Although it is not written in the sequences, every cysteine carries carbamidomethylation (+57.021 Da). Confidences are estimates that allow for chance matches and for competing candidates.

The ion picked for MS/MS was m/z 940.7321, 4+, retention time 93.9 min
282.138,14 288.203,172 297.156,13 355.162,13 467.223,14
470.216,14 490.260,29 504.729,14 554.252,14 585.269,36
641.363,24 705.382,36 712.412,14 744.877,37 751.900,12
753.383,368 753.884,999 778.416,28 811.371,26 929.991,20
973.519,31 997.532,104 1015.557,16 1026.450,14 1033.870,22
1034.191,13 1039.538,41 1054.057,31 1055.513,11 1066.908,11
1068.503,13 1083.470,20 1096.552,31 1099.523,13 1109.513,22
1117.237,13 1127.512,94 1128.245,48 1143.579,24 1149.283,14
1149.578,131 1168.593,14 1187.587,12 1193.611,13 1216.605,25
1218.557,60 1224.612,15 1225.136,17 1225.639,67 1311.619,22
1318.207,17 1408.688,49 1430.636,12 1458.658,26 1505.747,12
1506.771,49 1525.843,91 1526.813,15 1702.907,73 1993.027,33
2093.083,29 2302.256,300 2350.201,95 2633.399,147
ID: LSNPSYGDLNHLVSAVM(ox)SGVTVSLRFPGQLNSDLR - about even, 60%; else another sequence or form - about even, 40%
Peak labels:
282.138,14[?] 288.203,172[y(2)+] 297.156,13[b(3)-H2O+] 355.162,13[?] 467.223,14[?]
470.216,14[?] 490.260,29[y(4)+] 504.729,14[?] 554.252,14[?] 585.269,36[?]
641.363,24[?] 705.382,36[?] 712.412,14[?] 744.877,37[?] 751.900,12[y(13)++]
753.383,368[?] 753.884,999[?] 778.416,28[?] 811.371,26[?] 929.991,20[y(17)++]
973.519,31[y(18)++] 997.532,104[?] 1015.557,16[?] 1026.450,14[?] 1033.870,22[?]
1034.191,13[?] 1039.538,41[?] 1054.057,31[?] 1055.513,11[?] 1066.908,11[?]
1068.503,13[?] 1083.470,20[?] 1096.552,31[?] 1099.523,13[?] 1109.513,22[?]
1117.237,13[?] 1127.512,94[?] 1128.245,48[?] 1143.579,24[?] 1149.283,14[?]
1149.578,131[?] 1168.593,14[?] 1187.587,12[?] 1193.611,13[?] 1216.605,25[?]
1218.557,60[?] 1224.612,15[?] 1225.136,17[y(23)++] 1225.639,67[?] 1311.619,22[b(12)+]
1318.207,17[?] 1408.688,49[?] 1430.636,12[?] 1458.658,26[?] 1505.747,12[?]
1506.771,49[?] 1525.843,91[?] 1526.813,15[?] 1702.907,73[y(15)+] 1993.027,33[?]
2093.083,29[y(19)+] 2302.256,300[?] 2350.201,95[y(22)+] 2633.399,147[?]

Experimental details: In terms of species, the sample is from Sordaria macrospora. Recorded for this sample: strain: R19027 (wild type); genotype: wild type; genome: PRJNA391581; material: mycelium; time: 7 days; medium: BMM liquid medium; method: trypsin digestion, pH 8. Proteolytic enzyme: trypsin.